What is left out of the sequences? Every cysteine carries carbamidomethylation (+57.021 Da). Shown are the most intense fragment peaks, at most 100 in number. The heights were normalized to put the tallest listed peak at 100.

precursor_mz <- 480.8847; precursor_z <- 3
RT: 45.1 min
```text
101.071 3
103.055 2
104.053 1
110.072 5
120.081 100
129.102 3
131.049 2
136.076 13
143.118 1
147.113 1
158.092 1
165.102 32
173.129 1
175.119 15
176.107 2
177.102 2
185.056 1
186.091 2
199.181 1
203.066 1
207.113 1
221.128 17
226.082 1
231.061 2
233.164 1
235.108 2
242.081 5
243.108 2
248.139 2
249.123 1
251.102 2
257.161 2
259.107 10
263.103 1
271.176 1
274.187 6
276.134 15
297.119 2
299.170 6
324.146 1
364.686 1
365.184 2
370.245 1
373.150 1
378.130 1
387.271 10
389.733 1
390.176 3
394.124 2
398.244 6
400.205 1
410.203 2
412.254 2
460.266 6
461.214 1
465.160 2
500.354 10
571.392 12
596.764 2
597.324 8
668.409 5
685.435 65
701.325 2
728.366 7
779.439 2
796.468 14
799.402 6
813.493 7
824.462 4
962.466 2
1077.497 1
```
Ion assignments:
| m/z | ion |
|---|---|
| 104.053 | immonium M |
| 110.072 | immonium H |
| 120.081 | immonium F |
| 136.076 | immonium Y |
| 158.092 | y1-17 |
| 175.119 | y1 |
| 203.066 | DD-28 internal |
| 207.113 | YA-28 internal |
| 221.128 | a2 |
| 231.061 | DD internal |
| 235.108 | YA internal |
| 249.123 | b2 |
| 257.161 | y2-17 |
| 263.103 | FD internal |
| 274.187 | y2 |
| 299.170 | y4^2+ |
| 324.146 | HW internal |
| 364.686 | y5^2+ |
| 378.130 | FDD internal |
| 394.124 | DDY internal |
| 400.205 | y6^2+ |
| 460.266 | y3 |
| 465.160 | DDYA internal |
| 596.764 | y9^2+ |
| 597.324 | y4 |
| 728.366 | y5 |
| 799.402 | y6 |
| 962.466 | y7 |
| 1077.497 | y8 |
Best candidate: TFDDYAMHWVR (high, 99%)
Modifications: none
Intensity explained: 47%
Measured neutral mass: 1439.632 Da
Stretches of unproven order: T1-F2

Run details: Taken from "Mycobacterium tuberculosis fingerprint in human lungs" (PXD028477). The study covers Homo sapiens and Mycobacterium tuberculosis H37Rv. Proof-of-concept study testing whether pulmonary tuberculosis can be diagnosed from exhaled breath condensate (EBC) by detecting Mycobacterium tuberculosis lipids, lipoarabinomannan and proteins. Label-free proteomics compared individual EBCs from smear-positive adult TB patients and culture- or smear-positive children with healthy adults, healthy children and adults with bacterial pneumonia, and followed some children during anti-TB treatment. The proteins had been digested by trypsin. Note that the instrument was Q Exactive HF-X.